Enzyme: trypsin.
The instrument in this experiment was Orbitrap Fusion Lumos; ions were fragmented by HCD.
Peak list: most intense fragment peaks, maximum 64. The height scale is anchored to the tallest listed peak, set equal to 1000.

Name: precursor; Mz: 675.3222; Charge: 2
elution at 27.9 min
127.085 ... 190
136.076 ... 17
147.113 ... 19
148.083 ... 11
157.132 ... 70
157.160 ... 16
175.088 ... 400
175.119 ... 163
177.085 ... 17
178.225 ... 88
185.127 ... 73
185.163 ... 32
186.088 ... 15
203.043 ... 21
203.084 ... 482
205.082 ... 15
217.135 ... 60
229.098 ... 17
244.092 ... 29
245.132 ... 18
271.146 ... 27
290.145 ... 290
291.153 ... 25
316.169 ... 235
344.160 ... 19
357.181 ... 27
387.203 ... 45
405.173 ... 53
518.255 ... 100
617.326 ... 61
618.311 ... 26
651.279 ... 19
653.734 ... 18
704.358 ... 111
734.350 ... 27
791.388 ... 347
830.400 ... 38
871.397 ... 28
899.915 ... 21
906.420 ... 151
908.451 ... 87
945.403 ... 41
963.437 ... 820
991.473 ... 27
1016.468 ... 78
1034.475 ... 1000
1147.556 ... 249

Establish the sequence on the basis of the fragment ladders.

The precursor sits at m/z 675.3222 with charge 2+, so the neutral mass is 1348.630 Da.

y ions, from the C-terminus, starting at water plus a proton (19.018):
y1 175.119: +156.101 = R
y2 290.145: +115.026 = D
y3 405.173: +115.028 = D
y4 518.255: +113.082 = L/I
y5 617.326: +99.071 = V
y6 704.358: +87.032 = S
y7 791.388: +87.030 = S
y8 906.420: +115.032 = D
y9 963.437: +57.017 = G
y10 1034.475: +71.038 = A
y11 1147.556: +113.081 = L/I
Taking the last y ion from MH+ leaves 202.08 = a gap, perhaps A + M, or C + V, or T + T

In the b series, reading runs from the N-terminus and begins at a proton (1.007):
b2 203.084: +202.077 = a gap, perhaps A + M, or C + V, or D + S, or T + T
b3 316.169: +113.085 = L/I
b4 387.203: +71.034 = A

The steps fix <202.077>LAGDSSVLDDR, where a mass stands for residues that they leave open. L stands for leucine or isoleucine, which have the same mass.

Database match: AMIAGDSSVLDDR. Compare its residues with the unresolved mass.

The gap of 202.077 is AM, calculated 202.078.
Calculated mass 1348.629 Da; observed 1348.630 Da.

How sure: confident
Marked peaks:
175.12,y1
290.15,y2
405.17,y3
518.26,y4
617.33,y5
704.36,y6
791.39,y7
906.42,y8
963.44,y9
1034.48,y10
1147.56,y11
203.08,b2
316.17,b3
387.20,b4
1016.47,y10-H2O
175.09,a2
157.13,int IA-CO
185.13,int IA
217.14,int MI-CO
244.09,int AGD
245.13,int MI